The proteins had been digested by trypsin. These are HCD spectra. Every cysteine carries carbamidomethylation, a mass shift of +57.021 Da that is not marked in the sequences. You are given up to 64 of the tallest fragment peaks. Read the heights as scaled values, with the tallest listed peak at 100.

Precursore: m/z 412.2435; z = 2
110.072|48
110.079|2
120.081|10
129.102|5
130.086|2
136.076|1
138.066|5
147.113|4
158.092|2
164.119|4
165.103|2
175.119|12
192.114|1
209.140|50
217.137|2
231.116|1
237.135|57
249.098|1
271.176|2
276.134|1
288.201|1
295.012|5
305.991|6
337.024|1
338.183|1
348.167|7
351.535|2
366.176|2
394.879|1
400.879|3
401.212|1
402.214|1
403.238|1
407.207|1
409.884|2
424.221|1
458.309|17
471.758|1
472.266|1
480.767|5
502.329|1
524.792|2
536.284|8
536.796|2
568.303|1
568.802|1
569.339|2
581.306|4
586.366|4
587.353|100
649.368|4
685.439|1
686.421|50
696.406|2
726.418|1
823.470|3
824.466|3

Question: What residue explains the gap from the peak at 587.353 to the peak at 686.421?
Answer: The gap equals 99.068 and corresponds to valine (V), which has a residue mass of 99.068.

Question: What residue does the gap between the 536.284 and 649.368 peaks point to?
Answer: Here the gap is 113.084, a match for leucine or isoleucine (L/I) with its residue mass of 113.084.

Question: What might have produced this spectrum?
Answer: HVQ[Deamidated]GILR
Chance of being right: 0.98
Lower-ranked matches: none

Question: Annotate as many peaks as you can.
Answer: 587.353 [y5] | 237.135 [b2] | 209.140 [a2] | 686.421 [y6] | 110.072 [imm. H] | 458.309 [y4] | 175.119 [y1] | 536.284 [b5] | 348.167 [b3-H2O] | 649.368 [b6] | 271.176 [y2-NH3] | 158.092 [y1-NH3] | 366.176 [b3] | 403.238 [prec-H2O²⁺] | 288.201 [y2] | 338.183 [a3]

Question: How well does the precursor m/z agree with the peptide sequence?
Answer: Error +1.5 ppm vs. calculated m/z 412.2429.